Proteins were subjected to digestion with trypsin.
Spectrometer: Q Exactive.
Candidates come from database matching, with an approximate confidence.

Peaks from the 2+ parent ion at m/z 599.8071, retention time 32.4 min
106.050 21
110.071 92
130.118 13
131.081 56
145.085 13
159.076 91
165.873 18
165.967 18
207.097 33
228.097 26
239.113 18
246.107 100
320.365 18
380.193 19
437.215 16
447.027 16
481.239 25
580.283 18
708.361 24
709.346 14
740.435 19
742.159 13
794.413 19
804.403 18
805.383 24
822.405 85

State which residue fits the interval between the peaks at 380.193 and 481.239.
gap=101.046; residue=threonine (T); residue mass=101.048

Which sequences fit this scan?
1. LEHTINNLGTS (99%)

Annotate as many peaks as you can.
106.050 y1; 207.097 y2; 380.193 b3; 481.239 b4; 708.361 b6; 822.405 b7; 246.107 y3-18; 804.403 b7-18; 805.383 b7-17; 794.413 a7; 131.081 internal GT-28; 159.076 internal GT; 239.113 internal HT; 110.071 imm(H)